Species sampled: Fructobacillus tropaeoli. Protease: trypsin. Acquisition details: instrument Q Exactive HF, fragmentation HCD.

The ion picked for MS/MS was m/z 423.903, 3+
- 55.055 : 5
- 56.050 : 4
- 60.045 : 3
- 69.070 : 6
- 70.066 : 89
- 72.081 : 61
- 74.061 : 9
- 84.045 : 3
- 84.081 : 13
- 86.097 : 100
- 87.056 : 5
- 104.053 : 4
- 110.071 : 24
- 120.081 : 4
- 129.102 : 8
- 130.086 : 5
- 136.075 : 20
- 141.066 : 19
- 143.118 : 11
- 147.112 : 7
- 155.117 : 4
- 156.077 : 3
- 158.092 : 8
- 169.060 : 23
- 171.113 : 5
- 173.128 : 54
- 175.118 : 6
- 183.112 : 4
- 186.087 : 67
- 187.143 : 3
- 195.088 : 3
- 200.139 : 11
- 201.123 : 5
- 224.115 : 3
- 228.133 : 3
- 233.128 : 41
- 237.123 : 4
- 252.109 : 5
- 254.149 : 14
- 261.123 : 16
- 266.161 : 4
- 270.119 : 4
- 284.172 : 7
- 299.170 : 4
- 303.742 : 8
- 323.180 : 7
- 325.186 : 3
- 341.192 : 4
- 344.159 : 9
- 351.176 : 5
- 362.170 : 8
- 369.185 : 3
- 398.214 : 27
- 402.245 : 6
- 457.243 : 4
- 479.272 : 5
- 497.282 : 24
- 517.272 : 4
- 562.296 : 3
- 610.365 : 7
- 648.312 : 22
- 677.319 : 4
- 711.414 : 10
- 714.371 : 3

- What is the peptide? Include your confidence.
  - ANIPYTIVGGHK | 0.99

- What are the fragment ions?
  147.112 (y1); 74.061 (y1 2+); 284.172 (y2); 341.192 (y3); 398.214 (y4); 497.282 (y5); 610.365 (y6); 711.414 (y7); 186.087 (b2); 299.170 (b3); 562.296 (b11 2+); 129.102 (y1-H2O); 130.086 (y1-NH3); 266.161 (y2-H2O); 323.180 (y3-H2O); 169.060 (b2-NH3); 158.092 (a2); 195.088 (internal-GH); 200.139 (internal-NI-CO); 228.133 (internal-NI); 233.128 (internal-PY-CO); 252.109 (internal-GGH); 261.123 (internal-PY); 325.186 (internal-NIP); 344.159 (internal-PYT-H2O); 351.176 (internal-VGGH); 362.170 (internal-PYT); 70.066 (imm P); 72.081 (imm V); 84.081 (imm K-NH3); 86.097 (imm L/I); 87.056 (imm N); 110.071 (imm H); 136.075 (imm Y)